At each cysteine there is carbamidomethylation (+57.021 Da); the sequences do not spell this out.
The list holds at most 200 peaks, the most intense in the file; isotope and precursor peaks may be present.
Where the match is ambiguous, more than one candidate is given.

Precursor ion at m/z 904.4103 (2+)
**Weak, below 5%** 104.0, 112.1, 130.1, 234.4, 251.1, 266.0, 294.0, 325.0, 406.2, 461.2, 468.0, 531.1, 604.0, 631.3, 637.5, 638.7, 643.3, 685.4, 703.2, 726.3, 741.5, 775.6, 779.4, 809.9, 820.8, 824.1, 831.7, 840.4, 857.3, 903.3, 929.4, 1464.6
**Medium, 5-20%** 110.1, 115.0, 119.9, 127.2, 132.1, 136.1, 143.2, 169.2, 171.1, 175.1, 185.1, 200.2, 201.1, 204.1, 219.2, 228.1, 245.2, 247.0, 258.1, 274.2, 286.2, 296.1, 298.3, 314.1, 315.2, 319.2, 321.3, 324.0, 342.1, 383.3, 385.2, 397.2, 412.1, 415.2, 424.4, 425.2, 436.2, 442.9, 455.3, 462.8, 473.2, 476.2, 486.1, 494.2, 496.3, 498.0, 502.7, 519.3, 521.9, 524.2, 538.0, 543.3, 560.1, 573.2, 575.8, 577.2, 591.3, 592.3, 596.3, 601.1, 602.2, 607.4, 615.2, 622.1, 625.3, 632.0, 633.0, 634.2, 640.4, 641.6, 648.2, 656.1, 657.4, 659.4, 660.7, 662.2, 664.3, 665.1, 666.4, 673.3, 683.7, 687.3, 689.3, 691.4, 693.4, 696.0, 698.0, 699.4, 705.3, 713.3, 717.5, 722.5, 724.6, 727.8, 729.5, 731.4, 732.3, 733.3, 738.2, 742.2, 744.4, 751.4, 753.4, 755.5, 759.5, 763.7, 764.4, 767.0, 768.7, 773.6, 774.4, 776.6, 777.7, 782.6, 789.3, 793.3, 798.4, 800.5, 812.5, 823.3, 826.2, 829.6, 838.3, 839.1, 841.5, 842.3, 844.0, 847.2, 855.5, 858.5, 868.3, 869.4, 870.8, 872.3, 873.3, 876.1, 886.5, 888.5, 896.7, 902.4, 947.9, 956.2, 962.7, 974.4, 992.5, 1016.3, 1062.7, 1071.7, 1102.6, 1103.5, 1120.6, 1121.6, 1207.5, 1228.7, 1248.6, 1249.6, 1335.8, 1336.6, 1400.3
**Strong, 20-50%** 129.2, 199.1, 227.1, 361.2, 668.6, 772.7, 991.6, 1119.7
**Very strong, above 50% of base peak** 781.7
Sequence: MDPESEGASQALRDSSK
Estimated probability: 99%
Mods: none
Chemical formula: C71H118N22O31S
Bond coverage: 10 of 16
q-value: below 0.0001
Protein: Pre-B-cell leukemia transcription factor-interacting protein 1 (Pbxip1, Q3TVI8)
Species: Mus musculus
Observed mass: 1806.806 Da
Assigned peaks: 129.2 y1-H2O | 219.2 a2 | 321.3 y3 | 436.2 y4 | 455.3 b4-H2O | 473.2 b4 | 592.3 y5 | 668.6 y13^2+ | 689.3 b6 | 759.5 y7-NH3 | 772.7 y15-H2O^2+ | 776.6 y7 | 781.7 y15^2+ | 839.1 y16^2+ | 886.5 b9-H2O or y8-H2O | 991.6 y9 | 992.5 y9 M+1 | 1062.7 y10 | 1102.6 y11-NH3 | 1119.7 y11 | 1120.6 y11 M+1 | 1335.8 y13 | 1336.6 y13 M+1

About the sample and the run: The specimen is from Mus musculus. Digested with trypsin. MS2 resolution: low (0.5 m/z tolerance).